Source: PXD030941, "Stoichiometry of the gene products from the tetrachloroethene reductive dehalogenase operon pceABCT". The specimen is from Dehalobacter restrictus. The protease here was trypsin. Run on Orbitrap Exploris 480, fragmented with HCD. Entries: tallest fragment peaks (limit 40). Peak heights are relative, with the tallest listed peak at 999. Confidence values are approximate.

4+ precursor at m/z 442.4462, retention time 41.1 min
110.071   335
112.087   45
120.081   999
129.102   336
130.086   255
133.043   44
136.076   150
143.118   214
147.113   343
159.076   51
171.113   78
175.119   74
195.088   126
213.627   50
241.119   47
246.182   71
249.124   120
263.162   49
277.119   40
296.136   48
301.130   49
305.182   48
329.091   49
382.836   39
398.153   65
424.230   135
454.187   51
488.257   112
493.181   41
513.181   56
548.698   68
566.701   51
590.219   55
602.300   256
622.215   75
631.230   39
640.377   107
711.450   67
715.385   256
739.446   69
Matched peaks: y1 +K at 147.113; y2 +V at 246.182; b2 +FE at 277.119; b11^2+ at 631.230; y1-18 at 129.102; y1-17 at 130.086; a2 at 249.124; int HG at 195.088; int YH at 301.130; Imm-H at 110.071; Imm-F at 120.081; Imm-C(cam) at 133.043; Imm-Y at 136.076
Sequence: FEGC[Carbamidomethyl]YHGHSDAM[Oxidation]LVK [probable]
PTMs: carbamidomethylation on C4 and oxidation on M12 | Elemental formula: C76H111N21O24S2 | Precursor mass error: +0.3 ppm | Backbone bonds with an ion: 4 of 14 | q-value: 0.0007 | Source protein: Glutamate-1-semialdehyde 2,1-aminomutase (hemL, A0A857DP79) | Precursor neutral mass: 1765.756 Da